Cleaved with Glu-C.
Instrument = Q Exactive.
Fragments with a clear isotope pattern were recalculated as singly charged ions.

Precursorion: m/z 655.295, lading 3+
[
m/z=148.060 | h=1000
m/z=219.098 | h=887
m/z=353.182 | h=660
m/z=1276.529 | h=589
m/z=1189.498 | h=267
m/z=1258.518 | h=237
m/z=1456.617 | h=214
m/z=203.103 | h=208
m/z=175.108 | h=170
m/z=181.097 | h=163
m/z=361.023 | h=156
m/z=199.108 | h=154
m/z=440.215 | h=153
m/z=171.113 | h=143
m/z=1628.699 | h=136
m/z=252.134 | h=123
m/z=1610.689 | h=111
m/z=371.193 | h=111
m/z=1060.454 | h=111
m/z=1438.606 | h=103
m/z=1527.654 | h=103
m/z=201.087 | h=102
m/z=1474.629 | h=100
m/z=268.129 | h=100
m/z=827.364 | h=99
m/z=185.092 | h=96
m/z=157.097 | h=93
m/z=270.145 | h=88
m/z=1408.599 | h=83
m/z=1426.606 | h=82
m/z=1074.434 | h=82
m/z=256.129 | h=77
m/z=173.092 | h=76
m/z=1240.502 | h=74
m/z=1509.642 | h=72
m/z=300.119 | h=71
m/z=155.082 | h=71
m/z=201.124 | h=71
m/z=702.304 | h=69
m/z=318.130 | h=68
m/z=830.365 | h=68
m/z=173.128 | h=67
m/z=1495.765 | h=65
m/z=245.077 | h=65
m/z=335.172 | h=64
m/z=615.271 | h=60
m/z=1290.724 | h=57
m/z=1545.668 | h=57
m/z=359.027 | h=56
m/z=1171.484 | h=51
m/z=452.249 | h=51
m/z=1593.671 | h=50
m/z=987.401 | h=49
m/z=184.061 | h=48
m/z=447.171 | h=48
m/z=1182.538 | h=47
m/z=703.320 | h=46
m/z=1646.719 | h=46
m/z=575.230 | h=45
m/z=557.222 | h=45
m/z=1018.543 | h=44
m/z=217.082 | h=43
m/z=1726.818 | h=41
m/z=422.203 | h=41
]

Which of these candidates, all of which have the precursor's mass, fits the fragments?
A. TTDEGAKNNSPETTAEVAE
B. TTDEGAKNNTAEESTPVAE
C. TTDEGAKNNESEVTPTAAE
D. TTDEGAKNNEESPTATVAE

D

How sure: 0.99
Ions assigned: 148.060 = y(1), 219.098 = y(2), 1276.529 = b(12), 1189.498 = b(11), 1258.518 = b(12)-H2O, 1456.617 = b(14)-H2O, 203.103 = b(2), 175.108 = a(2), 181.097 = PT-H2O internal, 199.108 = PT internal, 171.113 = VA internal, 1628.699 = b(16)-H2O, 252.134 = PTA-H2O internal, 371.193 = PTAT internal, 1060.454 = b(10), 1527.654 = b(15)-H2O, 201.087 = y(2)-H2O, 1474.629 = b(14), 185.092 = b(2)-H2O, 270.145 = PTA internal, 173.092 = TA internal, 300.119 = b(3)-H2O, 155.082 = TA-H2O internal, 201.124 = TV internal, 318.130 = b(3), 173.128 = TV-CO internal, 245.077 = DE internal, 1545.668 = b(15), 1171.484 = b(11)-H2O, 447.171 = b(4), 703.320 = b(7), 1646.719 = b(16), 575.230 = b(6), 557.222 = b(6)-H2O, 217.082 = TD internal